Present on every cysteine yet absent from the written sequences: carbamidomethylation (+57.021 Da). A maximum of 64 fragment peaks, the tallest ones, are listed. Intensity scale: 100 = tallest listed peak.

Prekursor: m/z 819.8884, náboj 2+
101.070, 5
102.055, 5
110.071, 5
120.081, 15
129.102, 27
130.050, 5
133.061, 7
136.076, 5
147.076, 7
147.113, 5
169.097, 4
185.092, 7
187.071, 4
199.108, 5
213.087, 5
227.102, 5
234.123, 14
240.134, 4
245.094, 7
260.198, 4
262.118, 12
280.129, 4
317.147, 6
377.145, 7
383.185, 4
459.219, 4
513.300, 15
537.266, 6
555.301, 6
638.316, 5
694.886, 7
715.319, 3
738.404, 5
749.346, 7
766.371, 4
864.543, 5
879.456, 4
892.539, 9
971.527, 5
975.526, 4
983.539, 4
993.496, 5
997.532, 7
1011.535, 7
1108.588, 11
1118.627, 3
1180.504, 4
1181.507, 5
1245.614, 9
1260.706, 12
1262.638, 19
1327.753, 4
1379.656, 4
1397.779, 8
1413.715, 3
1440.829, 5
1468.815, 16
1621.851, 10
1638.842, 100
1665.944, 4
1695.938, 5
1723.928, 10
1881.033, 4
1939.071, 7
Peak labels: 133.061: y1 | 280.129: y2 | 537.266: y4 | 638.316: y5 | 766.371: y6 | 879.456: y7 | 993.496: y8 | 1262.638: y11 | 262.118: b2 | 377.145: b3 | 749.346: y6-NH3 | 1245.614: y11-NH3 | 245.094: b2-NH3 | 234.123: a2 | 101.070: Imm-Q | 102.055: Imm-E | 120.081: Imm-F
Top hit: NFDPTANLQTKEFN, 0.99
Elemental formula: C72H107N19O25
Theoretical neutral mass: 1637.7686 Da
Mass error: -3.8 ppm
Intensity explained: 25%
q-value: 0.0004
Precursor neutral mass: 1637.762 Da
Residues the ladder does not order: N1-F2, P4-A6, K11-E12

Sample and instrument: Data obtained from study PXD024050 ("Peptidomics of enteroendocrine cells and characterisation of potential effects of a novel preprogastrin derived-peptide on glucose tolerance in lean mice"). Derived from Mus musculus. Which protease was used? None; the peptides were measured undigested. Instrument for these spectra: Q Exactive.